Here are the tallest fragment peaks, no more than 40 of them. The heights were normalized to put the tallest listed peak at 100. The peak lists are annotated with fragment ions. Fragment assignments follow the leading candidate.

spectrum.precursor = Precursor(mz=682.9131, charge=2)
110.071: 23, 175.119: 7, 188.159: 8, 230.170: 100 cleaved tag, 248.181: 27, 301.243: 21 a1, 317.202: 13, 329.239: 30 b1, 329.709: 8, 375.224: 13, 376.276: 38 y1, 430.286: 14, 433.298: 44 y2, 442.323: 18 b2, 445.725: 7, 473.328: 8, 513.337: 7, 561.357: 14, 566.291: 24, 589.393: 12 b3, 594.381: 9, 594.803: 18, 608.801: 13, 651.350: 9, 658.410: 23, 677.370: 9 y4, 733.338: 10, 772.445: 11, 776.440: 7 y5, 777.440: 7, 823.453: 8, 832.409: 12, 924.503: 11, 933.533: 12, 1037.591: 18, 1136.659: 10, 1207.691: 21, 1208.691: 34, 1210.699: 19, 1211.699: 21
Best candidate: [+229.1629]-VLFVEDGK[+229.1629] [99%]
Modifications: a TMT 6/10/11-plex tag on the N-terminus and a TMT 6/10/11-plex tag on K8
Formula: C58[13C]8H107N11[15N]2O17
Calculated mass: 1363.8117 Da
Error: -0.0 ppm
Bond coverage: 6 of 7
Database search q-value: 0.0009
Observed mass: 1363.812 Da
Termini: one end was not made by the enzyme

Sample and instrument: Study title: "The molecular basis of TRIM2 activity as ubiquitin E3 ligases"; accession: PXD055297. Species in the dataset: Homo sapiens and Mus musculus. Recorded for this sample: method: TMT isobaric labelling, high pH reversed-phase fractionation, nanoLC-MS/MS DDA; fraction: fraction 3. The digest was prepared with trypsin. The data were collected using HCD fragmentation.